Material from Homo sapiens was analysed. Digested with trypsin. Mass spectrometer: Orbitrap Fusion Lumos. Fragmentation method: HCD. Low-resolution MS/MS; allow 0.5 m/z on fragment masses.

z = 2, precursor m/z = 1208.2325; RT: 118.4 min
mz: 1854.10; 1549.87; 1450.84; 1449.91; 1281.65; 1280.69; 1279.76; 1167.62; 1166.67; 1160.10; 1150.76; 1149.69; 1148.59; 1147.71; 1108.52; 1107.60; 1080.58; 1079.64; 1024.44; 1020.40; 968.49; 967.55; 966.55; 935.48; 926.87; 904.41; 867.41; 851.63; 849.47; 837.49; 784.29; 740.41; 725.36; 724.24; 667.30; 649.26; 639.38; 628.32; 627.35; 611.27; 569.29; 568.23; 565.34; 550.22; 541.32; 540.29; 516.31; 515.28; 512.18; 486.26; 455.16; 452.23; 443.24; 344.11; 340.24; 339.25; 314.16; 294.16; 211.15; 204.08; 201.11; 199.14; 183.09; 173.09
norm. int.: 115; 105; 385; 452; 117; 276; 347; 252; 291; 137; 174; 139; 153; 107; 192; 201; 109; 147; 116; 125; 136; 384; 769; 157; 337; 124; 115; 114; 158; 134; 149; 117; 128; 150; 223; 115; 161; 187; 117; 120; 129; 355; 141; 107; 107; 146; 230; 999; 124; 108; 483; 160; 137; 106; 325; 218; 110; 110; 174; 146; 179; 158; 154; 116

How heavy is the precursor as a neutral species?
(m/z − 1.00728) × 2 = 2414.450 Da.

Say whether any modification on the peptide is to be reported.
Negative.

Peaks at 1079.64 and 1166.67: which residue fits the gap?
Peak-to-peak difference 87.03; matches serine (S), residue mass 87.03.

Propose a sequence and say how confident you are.
SLVPLEDLVGIISLPLQIPTLGK
Confidence: very high, 99%

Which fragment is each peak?
204.08 is y2; 515.28 is y5; 628.32 is y6; 1079.64 is y10; 1166.67 is y11; 1279.76 is y12; 1449.91 is y14; 201.11 is b2; 639.38 is b6; 867.41 is b8; 1148.59 is y11-H2O; 183.09 is b2-H2O; 849.47 is b8-H2O; 173.09 is a2; 611.27 is a6 or y6-NH3; 966.55 is y9 or b9; 516.31 is y5 isotope; 1080.58 is y10 isotope; 1167.62 is y11 isotope; 1280.69 is y12 isotope; 1450.84 is y14 isotope